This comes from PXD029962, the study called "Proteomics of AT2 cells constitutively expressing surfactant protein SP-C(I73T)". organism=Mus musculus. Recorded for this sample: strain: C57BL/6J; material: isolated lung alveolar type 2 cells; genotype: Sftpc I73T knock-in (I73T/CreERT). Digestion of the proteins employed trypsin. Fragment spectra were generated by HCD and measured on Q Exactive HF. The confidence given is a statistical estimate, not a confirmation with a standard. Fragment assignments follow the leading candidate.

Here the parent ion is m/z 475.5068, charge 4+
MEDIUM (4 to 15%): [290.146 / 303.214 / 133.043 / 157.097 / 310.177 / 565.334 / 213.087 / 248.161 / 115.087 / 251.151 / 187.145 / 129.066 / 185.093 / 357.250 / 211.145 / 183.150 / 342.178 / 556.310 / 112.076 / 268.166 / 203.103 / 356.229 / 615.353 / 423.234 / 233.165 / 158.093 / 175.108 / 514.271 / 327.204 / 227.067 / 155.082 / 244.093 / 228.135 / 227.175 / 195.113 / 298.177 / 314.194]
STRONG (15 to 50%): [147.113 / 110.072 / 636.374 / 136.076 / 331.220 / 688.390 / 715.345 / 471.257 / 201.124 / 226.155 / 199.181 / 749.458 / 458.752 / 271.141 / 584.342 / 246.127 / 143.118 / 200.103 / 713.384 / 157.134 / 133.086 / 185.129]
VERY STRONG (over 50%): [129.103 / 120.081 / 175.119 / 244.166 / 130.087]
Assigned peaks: 158.093 y1-NH3; 175.119 y1; 211.145 b2-NH3; 314.194 y2-NH3; 331.220 y2; 356.229 b3; 423.234 y7++; 458.752 y8++; 471.257 b4; 514.271 y9-NH3++; 584.342 b5; 713.384 b6; 715.345 y6-NH3
Peptide call: KVQDLEAAQALAQSDRR
Estimated confidence: 0.99
Elemental formula: C78H135N27O28 | Calculated mass: 1897.9970 Da | Mass error: +0.6 ppm | Bond coverage: 8 of 16 | Protein: Unconventional myosin-Vb (Myo5b, P21271) | Residues: 1403-1419 | Precursor neutral mass: 1897.998 Da